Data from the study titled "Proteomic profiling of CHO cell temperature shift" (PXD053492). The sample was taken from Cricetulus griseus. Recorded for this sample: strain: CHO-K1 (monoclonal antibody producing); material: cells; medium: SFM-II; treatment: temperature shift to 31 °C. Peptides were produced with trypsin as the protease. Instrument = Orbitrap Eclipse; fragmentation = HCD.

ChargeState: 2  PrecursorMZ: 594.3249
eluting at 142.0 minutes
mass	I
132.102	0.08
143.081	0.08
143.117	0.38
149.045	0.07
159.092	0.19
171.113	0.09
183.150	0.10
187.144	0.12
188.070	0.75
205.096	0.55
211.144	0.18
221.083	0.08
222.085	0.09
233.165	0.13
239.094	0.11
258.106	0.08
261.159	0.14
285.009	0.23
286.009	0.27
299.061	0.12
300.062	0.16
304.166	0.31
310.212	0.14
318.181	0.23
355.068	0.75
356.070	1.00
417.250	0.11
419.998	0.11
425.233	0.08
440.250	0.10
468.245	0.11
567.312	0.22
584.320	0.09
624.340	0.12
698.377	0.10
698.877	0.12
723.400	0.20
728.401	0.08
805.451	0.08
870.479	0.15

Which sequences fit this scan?
AADPLVGVFLW
Estimated probability: 0.99
Not ruled out: nothing close

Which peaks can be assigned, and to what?
y1+ at 205.10 | y2+ at 318.18 | b2+ at 143.08 | b3+ at 258.11 | b5+ at 468.25 | b6+ at 567.31 | b7+ at 624.34 | b8+ at 723.40 | b9+ at 870.48 | a5+ at 440.25 | internal GVF at 304.17 | internal PLV at 310.21 | internal GVFL at 417.25 | immonium W at 159.09

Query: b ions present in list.
b2, b3, b5, b6, b7, b8 and b9.

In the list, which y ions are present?
y1 and y2.

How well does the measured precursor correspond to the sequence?
theoretical_mz=594.3266; error=-2.9 ppm.